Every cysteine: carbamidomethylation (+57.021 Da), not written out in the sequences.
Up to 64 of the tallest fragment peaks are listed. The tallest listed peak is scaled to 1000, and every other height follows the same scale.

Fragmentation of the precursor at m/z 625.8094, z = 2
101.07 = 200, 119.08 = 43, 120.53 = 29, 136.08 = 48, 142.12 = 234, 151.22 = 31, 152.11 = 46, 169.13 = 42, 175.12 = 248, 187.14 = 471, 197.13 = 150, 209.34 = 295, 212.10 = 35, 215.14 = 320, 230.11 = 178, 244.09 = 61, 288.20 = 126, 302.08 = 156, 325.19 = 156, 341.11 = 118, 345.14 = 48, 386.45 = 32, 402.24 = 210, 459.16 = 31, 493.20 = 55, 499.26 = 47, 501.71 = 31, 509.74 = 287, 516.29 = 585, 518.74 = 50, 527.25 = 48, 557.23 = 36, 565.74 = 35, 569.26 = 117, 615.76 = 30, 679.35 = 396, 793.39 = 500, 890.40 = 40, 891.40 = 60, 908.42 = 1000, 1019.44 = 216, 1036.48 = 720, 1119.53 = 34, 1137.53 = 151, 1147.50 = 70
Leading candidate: LTQDNYNNLR (very high)
Modifications: none
Formula: C52H83N17O19
Bonds covered: 9 of 9
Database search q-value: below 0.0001
Neutral mass: 1249.604 Da
Order not shown by the fragments: none
Identified fragments: 908.42 is y(7), 1036.48 is y(8), 516.29 is y(4), 793.39 is y(6), 187.14 is a(2), 679.35 is y(5), 215.14 is b(2), 509.74 is y(8)-H2O++, 175.12 is y(1), 402.24 is y(3), 101.07 is immonium Q, 230.11 is int TQ, 325.19 is b(3)-H2O, 1137.53 is y(9), 197.13 is b(2)-H2O, 288.20 is y(2), 569.26 is y(9)++, 244.09 is int QD, 891.40 is y(7)-NH3, 518.74 is y(8)++, 345.14 is int TQD, 136.08 is immonium Y, 499.26 is y(4)-NH3, 212.10 is int TQ-H2O

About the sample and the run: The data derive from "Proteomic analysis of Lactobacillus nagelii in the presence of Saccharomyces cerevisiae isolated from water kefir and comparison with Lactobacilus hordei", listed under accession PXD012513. Experimental condition: organism: Liquorilactobacillus hordei; strain: TMW 1.1822; material: whole culture cells; treatment: none (single culture); time: 10 hour; medium: water kefir medium. For digestion, trypsin was used. Instrument used: Q Exactive HF. Fragmentation used: HCD.